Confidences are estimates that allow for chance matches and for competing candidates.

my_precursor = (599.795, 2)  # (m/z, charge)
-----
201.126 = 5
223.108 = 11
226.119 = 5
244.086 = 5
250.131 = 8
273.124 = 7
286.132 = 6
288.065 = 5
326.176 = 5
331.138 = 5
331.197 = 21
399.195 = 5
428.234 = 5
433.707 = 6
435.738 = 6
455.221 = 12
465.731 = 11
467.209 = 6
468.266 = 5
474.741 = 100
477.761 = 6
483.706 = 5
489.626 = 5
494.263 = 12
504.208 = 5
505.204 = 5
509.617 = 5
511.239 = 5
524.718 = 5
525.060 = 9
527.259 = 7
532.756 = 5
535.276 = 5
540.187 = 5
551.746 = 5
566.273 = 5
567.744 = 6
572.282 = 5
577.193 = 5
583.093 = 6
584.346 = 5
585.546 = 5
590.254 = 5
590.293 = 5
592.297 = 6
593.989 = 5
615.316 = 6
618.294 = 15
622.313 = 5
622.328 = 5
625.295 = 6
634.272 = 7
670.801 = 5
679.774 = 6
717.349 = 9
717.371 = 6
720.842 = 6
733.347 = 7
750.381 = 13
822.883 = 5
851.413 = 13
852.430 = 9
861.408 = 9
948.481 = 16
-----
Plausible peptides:
  SYPTQQYPSK [near certain]
Elemental formula: C54H79N13O18
Theoretical neutral mass: 1197.5666 Da
Backbone bonds with an ion: 6 of 9
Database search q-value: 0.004
Protein: P24 oleosin (LOC101509783, A0A1S2XJM3)
Position in protein: 20-29
Taxon: Cicer arietinum
Cleavage: one end was not made by the enzyme
Explained peaks: 223.108 (a(2)); 331.197 (y(3)); 455.221 (int. PTQQ); 465.731 (y(8)-18^2+); 474.741 (y(8)^2+); 494.263 (y(4)); 622.313 (y(5)); 733.347 (y(6)-17); 750.381 (y(6)); 851.413 (y(7)); 948.481 (y(8))

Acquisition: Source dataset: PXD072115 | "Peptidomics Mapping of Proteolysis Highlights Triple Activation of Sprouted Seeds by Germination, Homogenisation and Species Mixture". Endogenous peptides loaded on EvoTips; EvoSep One 30 samples-per-day method on a C18 Endurance column (15 cm), 44 min gradient; timsTOF Pro positive mode with TIMS and PASEF data-dependent acquisition, m/z 100-1700. The peptides were measured on timsTOF Pro.